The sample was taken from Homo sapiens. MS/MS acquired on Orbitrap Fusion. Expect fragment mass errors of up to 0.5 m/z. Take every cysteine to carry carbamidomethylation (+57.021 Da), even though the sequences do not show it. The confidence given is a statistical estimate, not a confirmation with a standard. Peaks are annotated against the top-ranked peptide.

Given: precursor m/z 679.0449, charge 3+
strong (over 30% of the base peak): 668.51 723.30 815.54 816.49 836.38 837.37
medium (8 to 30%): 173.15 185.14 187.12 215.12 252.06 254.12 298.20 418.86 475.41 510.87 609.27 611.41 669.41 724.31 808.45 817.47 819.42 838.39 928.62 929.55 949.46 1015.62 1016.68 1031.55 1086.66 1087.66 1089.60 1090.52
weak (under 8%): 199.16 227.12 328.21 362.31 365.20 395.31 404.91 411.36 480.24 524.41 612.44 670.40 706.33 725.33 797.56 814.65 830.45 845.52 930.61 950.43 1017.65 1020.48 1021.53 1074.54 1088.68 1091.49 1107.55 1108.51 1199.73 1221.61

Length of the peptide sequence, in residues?
It has 18 residues.

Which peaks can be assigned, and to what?
185.14	y1 +R[Label:13C(6)15N(4)]
298.20	y2 +L
411.36	y3 +L
524.41	y4 +L
611.41	y5 +S
668.51	y6 +G
815.54	y7 +F
928.62	y8 +I
1015.62	y9 +S
1086.66	y10 +A
1199.73	y11 +L
252.06	b2 +NH
365.20	b3 +L
480.24	b4 +D
609.27	b5 +E
723.30	b6 +N
362.31	b6^2
836.38	b7 +I
418.86	b7^2
949.46	b8 +L
475.41	b8^2
1020.48	b9 +A
510.87	b9^2
1107.55	b10 +S
797.56	y7-H2O
706.33	b6-NH3
819.42	b7-NH3
1089.60	b10-H2O
808.45	a7
612.44	y5 13C
669.41	y6 13C
724.31	b6 13C
816.49	y7 13C
837.37	b7 13C
950.43	b8 13C
1016.68	y9 13C
1021.53	b9 13C
1087.66	y10 13C
1108.51	b10 13C

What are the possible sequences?
NHLDENILASIFGSLLLR[Label:13C(6)15N(4)], confident, 99%

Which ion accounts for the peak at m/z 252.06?
mz=252.06; ion=b2; description=the first 2 residues (NH), charge 1+

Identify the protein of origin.
Type II inositol 1,4,5-trisphosphate 5-phosphatase (INPP5B, P32019), residues 948 to 965.

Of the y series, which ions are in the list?
y1, y2, y3, y4, y5, y6, y7, y8, y9, y10 and y11.

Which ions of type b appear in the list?
b2, b3, b4, b5, b6, b7, b8, b9 and b10.